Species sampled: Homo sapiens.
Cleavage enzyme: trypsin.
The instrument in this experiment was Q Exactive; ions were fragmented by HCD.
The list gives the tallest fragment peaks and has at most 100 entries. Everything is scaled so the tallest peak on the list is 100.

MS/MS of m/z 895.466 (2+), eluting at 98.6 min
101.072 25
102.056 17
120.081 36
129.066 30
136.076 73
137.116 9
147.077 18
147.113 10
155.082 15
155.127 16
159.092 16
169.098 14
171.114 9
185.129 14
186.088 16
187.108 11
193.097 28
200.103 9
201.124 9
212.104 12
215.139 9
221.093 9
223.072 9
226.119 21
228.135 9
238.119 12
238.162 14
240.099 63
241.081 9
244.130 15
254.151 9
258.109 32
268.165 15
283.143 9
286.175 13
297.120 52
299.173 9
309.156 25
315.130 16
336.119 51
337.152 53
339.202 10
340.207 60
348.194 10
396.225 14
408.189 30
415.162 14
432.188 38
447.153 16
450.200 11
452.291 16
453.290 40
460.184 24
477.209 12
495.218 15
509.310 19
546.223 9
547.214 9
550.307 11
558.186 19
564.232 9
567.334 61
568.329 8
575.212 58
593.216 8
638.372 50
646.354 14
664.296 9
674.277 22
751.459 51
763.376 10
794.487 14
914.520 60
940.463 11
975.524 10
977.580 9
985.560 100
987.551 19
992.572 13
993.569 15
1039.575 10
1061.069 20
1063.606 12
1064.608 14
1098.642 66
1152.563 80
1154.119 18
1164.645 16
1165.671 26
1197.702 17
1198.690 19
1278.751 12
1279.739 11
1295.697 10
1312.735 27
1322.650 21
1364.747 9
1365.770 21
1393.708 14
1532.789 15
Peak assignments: 155.127 = y1, 340.207 = y3, 453.290 = y4, 567.334 = y5, 638.372 = y6, 751.459 = y7, 914.520 = y8, 985.560 = y9, 1098.642 = y10, 1197.702 = y11, 1312.735 = y12, 258.109 = b2, 315.130 = b3, 593.216 = b5, 1152.563 = b10, 137.116 = y1-H2O, 550.307 = y5-NH3, 240.099 = b2-H2O, 241.081 = b2-NH3, 297.120 = b3-H2O, 460.184 = b4-H2O, 575.212 = b5-H2O, 674.277 = b6-H2O, 102.056 = a1, 171.114 = internal-IG, 185.129 = internal-IA, 186.088 = internal-QG, 193.097 = internal-GY-CO, 221.093 = internal-GY, 228.135 = internal-NI, 299.173 = internal-LAN, 336.119 = internal-GYD, 348.194 = internal-IAY, 101.072 = imm. Q, 136.076 = imm. Y
First choice: EQGYDVIAYLANIGQK[Label:13C(6)15N(2)]
Confidence: confident
Theoretical neutral mass: 1788.9138 Da; Matched intensity: 55%; Bonds covered: 13 of 15; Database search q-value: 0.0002; Protein match: Argininosuccinate synthase (ASS1, P00966)